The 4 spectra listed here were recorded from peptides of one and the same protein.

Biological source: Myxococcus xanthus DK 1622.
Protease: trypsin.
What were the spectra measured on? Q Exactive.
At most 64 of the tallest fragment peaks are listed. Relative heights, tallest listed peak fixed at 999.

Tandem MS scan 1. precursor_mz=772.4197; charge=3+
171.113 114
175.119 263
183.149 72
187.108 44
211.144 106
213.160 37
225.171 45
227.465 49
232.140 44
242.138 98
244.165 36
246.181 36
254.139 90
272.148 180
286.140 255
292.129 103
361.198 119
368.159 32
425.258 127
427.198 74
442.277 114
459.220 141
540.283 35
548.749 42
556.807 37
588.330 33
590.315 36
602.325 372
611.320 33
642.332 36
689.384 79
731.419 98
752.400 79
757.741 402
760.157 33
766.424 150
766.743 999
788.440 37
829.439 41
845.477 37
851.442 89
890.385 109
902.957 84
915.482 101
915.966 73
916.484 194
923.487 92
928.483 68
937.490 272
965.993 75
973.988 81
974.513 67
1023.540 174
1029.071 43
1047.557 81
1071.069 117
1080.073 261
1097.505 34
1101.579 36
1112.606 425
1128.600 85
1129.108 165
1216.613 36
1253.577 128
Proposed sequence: RLVAAGYGQMRPVSTNATPLGR [very high]
Peak labels: int. VA = 171.113, y1 = 175.119, int. PL-CO = 183.149, int. VS = 187.108, int. PL = 211.144, int. LV = 213.160, y2 = 232.140, int. AGY = 292.129, y4 = 442.277, y11^2+ = 556.807, b11^2+ = 602.325, b12-NH3^2+ = 642.332, b7 = 731.419, prec-H2O^3+ = 766.424, prec-NH3^3+ = 766.743, b8 = 788.440, b16^2+ = 851.442, y17^2+ = 902.957, b18-H2O^2+ = 928.483, b18^2+ = 937.490, y19^2+ = 973.988, y20^2+ = 1023.540, b21^2+ = 1071.069, y21^2+ = 1080.073, y11 = 1112.606

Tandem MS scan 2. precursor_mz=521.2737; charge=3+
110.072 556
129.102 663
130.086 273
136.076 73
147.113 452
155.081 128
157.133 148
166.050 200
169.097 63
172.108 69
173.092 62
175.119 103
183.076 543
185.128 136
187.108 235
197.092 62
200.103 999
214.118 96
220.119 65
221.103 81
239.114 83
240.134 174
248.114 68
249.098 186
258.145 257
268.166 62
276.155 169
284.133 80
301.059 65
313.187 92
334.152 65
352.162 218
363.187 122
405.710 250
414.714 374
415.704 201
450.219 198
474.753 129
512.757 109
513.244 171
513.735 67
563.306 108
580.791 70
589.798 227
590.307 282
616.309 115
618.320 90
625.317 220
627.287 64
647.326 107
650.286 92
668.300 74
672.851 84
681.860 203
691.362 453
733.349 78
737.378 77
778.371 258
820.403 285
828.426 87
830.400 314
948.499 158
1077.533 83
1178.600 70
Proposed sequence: AQLATEKEQLSSEK [very high]
Peak labels: y1-H2O = 129.102, y1-NH3 = 130.086, y1 = 147.113, int. LA-CO = 157.133, a2 = 172.108, y3-H2O^2+ = 173.092, b2-NH3 = 183.076, int. LA = 185.128, b2 = 200.103, y2-H2O = 258.145, y2 = 276.155, b3 = 313.187, y3 = 363.187, y4 = 450.219, y8^2+ = 474.753, y5 = 563.306, y10-H2O^2+ = 580.791, y10^2+ = 589.798, y11-H2O^2+ = 616.309, y11^2+ = 625.317, y12-H2O^2+ = 672.851, y12^2+ = 681.860, y6 = 691.362, y13-NH3^2+ = 737.378, y7 = 820.403, y8 = 948.499, y9 = 1077.533, y10 = 1178.600

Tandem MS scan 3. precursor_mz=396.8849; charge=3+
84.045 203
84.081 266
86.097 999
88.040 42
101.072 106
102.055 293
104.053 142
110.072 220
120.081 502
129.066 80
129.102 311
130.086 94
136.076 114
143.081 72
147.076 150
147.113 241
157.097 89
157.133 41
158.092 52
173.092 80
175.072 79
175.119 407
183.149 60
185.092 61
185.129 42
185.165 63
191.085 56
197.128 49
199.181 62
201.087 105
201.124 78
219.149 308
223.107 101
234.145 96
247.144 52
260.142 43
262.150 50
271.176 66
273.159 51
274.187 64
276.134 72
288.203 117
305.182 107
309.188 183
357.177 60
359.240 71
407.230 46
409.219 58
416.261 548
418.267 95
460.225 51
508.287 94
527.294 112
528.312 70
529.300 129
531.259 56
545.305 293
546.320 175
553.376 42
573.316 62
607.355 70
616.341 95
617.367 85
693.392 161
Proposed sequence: MKAEIAEGAIR [very high]
Peak labels: immonium E-H2O = 84.045, immonium K-NH3 = 84.081, immonium L/I = 86.097, immonium E = 102.055, immonium M = 104.053, y1-NH3 = 158.092, y1 = 175.119, b2 = 260.142, y2-NH3 = 271.176, y5^2+ = 273.159, y2 = 288.203, y3 = 359.240, y4 = 416.261, b4 = 460.225, y5-H2O = 527.294, y10^2+ = 529.300, y5 = 545.305, y6 = 616.341

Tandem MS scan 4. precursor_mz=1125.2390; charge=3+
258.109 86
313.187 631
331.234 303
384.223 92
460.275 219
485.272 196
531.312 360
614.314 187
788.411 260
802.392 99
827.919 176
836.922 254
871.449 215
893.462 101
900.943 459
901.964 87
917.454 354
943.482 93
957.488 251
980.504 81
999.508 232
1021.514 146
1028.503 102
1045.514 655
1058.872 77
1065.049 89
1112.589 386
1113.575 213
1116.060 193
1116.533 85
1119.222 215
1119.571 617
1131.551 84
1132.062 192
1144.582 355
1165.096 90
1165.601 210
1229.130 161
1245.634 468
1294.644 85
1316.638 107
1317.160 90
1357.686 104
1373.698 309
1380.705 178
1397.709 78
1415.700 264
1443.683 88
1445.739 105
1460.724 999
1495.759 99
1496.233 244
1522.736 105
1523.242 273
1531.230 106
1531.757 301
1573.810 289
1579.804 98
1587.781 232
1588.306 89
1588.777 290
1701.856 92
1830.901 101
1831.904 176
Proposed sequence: AQLATEKEQLSSEKEQLSQTVQEQEAELAK [very high]
Peak labels: int. EQ = 258.109, b3 = 313.187, y3 = 331.234, b4 = 384.223, y4 = 460.275, b5 = 485.272, y5 = 531.312, b6 = 614.314, y7 = 788.411, b15-H2O^2+ = 827.919, b15^2+ = 836.922, b8 = 871.449, b16^2+ = 900.943, y8 = 917.454, b17^2+ = 957.488, b9 = 999.508, y9-NH3 = 1028.503, y9 = 1045.514, y28^3+ = 1058.872, b19^2+ = 1065.049, b10 = 1112.589, prec-H2O^3+ = 1119.222, prec-NH3^3+ = 1119.571, y20^2+ = 1131.551, y20^2+ isotope = 1132.062, y10 = 1144.582, b21^2+ = 1165.096, b21^2+ isotope = 1165.601, b22^2+ = 1229.130, y11 = 1245.634, y23^2+ = 1316.638, b24^2+ = 1357.686, y12 = 1373.698, y24^2+ = 1380.705, b13-H2O = 1397.709, b13 = 1415.700, y13-NH3 = 1443.683, y13 = 1460.724, y26^2+ = 1495.759, y27-NH3^2+ = 1522.736, y27-NH3^2+ isotope = 1523.242, y14 = 1573.810, y28^2+ = 1587.781, y15 = 1701.856, y16 = 1830.901, y16 isotope = 1831.904

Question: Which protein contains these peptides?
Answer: Chemotaxis MotB protein (MXAN_7037, Q1CWS3).

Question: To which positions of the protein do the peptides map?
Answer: AQLATEKEQLSSEK (83-96), AQLATEKEQLSSEKEQLSQTVQEQEAELAK (83-112), MKAEIAEGAIR (124-134), RLVAAGYGQMRPVSTNATPLGR (229-250).

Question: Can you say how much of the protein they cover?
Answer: Covered residues: 63/295 (21%).